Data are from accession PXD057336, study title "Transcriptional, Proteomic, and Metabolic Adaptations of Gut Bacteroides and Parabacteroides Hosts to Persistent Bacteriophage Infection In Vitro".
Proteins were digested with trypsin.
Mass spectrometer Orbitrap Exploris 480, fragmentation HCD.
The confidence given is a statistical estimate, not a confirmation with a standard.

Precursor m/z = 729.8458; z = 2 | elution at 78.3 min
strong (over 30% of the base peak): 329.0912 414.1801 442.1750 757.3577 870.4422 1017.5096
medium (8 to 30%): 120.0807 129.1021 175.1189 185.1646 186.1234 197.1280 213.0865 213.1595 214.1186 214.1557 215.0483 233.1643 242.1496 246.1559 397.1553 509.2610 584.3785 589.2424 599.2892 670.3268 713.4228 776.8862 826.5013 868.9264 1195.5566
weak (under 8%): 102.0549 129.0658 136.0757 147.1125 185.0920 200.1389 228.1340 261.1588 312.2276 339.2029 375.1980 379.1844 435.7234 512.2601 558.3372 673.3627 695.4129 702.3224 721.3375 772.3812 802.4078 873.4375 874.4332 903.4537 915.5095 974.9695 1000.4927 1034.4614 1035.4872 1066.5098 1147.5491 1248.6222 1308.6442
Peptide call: C(pyrocam)ANIFISASHEAR
Probability: 75%
Measured neutral mass: 1457.677 Da
Fragment assignments: y1 at 175.1189, y2 at 246.1559, y3 at 375.1980, y4 at 512.2601, y5 at 599.2892, y6 at 670.3268, y7 at 757.3577, y7(2+) at 379.1844, y8 at 870.4422, y8(2+) at 435.7234, y9 at 1017.5096, y9(2+) at 509.2610, b2 at 215.0483, b3 at 329.0912, b4 at 442.1750, b5 at 589.2424, b6 at 702.3224, y9-NH3 at 1000.4927, a4 at 414.1801, internal NI-CO at 200.1389, internal NI at 228.1340, internal IF-CO at 233.1643, internal IF at 261.1588, immonium E at 102.0549, immonium F at 120.0807